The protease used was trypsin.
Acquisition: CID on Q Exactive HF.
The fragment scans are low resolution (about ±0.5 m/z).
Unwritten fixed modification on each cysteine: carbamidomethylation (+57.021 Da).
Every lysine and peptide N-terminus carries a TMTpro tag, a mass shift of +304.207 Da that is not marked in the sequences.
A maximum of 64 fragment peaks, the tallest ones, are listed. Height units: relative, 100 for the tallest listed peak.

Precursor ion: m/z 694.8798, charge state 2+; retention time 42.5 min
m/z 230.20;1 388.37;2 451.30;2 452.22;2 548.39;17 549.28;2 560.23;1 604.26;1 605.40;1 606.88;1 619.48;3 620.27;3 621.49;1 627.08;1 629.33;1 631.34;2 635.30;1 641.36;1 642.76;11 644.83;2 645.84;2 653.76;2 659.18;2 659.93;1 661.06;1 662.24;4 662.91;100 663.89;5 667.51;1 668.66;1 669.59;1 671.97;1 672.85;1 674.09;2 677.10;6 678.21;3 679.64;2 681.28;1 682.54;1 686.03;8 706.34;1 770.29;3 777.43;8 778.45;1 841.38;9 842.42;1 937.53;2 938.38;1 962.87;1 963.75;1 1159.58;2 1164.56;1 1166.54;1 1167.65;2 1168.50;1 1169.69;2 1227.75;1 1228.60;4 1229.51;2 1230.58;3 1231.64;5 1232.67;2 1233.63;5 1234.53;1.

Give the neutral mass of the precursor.
Take the m/z, subtract 1.00728, multiply what remains by 2, and you get 1387.745 Da.

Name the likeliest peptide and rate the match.
M(ox)CSAAPK
Confidence: high

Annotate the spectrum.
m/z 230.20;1 [?] 388.37;2 [?] 451.30;2 [y(1)] 452.22;2 [?] 548.39;17 [y(2)] 549.28;2 [y(2) iso1] 560.23;1 [?] 604.26;1 [?] 605.40;1 [?] 606.88;1 [?] 619.48;3 [y(3)] 620.27;3 [?] 621.49;1 [?] 627.08;1 [?] 629.33;1 [?] 631.34;2 [?] 635.30;1 [?] 641.36;1 [?] 642.76;11 [?] 644.83;2 [?] 645.84;2 [?] 653.76;2 [?] 659.18;2 [?] 659.93;1 [?] 661.06;1 [?] 662.24;4 [?] 662.91;100 [?] 663.89;5 [?] 667.51;1 [?] 668.66;1 [?] 669.59;1 [?] 671.97;1 [?] 672.85;1 [?] 674.09;2 [?] 677.10;6 [?] 678.21;3 [?] 679.64;2 [?] 681.28;1 [?] 682.54;1 [?] 686.03;8 [p-H2O^2] 706.34;1 [?] 770.29;3 [b(4)] 777.43;8 [y(5)] 778.45;1 [y(5) iso1] 841.38;9 [b(5)] 842.42;1 [b(5) iso1] 937.53;2 [y(6)] 938.38;1 [?] 962.87;1 [?] 963.75;1 [?] 1159.58;2 [?] 1164.56;1 [?] 1166.54;1 [?] 1167.65;2 [?] 1168.50;1 [?] 1169.69;2 [?] 1227.75;1 [?] 1228.60;4 [?] 1229.51;2 [?] 1230.58;3 [?] 1231.64;5 [?] 1232.67;2 [?] 1233.63;5 [?] 1234.53;1 [?].

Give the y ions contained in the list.
y1, y2, y3, y5 and y6.